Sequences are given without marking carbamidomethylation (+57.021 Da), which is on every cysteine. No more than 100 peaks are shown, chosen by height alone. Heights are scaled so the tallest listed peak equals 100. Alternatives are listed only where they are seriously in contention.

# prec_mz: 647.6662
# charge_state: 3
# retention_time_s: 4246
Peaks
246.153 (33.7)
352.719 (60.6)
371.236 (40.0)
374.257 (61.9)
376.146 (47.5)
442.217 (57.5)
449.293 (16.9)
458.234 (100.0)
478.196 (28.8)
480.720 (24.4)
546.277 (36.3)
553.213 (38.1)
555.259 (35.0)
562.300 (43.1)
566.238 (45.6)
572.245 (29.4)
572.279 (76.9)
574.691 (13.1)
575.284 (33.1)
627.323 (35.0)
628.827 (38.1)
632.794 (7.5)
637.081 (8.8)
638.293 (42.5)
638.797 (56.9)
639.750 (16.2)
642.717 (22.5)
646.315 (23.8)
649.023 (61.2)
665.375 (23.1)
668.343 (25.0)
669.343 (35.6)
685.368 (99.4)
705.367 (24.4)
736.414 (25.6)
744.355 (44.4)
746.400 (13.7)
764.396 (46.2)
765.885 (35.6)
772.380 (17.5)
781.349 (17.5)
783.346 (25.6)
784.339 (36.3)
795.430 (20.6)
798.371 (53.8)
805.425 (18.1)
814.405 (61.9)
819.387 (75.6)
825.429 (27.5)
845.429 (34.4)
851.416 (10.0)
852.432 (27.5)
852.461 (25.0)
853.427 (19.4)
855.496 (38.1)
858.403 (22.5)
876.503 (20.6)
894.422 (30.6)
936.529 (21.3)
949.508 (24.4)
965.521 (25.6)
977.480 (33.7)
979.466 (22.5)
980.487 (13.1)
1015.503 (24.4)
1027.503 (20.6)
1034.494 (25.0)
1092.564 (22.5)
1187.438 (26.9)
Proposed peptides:
#1 FKVTPYDIYELNPDAR - very strong
Molecular formula: C90H133N21O27
Calculated monoisotopic mass: 1939.9680 Da
Bonds covered: 8 of 15
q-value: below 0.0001
Protein: Amino acid/amide ABC transporter substrate-binding protein, HAAT family (SAMN05444388_105126, A0A1M5NUA1)
Measured neutral mass: 1939.977 Da
Annotation: y(4) at 458.234, y(6) at 685.368, y(5) at 572.279, y(7) at 814.405, y(5)-NH3 at 555.259, y(2) at 246.153, y(8) at 977.480, b(6) at 736.414, y(6)-NH3 at 668.343, y(8)-NH3++ at 480.720, b(7) at 851.416

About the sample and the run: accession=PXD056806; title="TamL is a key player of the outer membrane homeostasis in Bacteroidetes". The sample was obtained from Flavobacterium johnsoniae. Experimental condition: medium: CYE medium. Enzyme used for proteolysis: trypsin. Instrument = timsTOF Pro.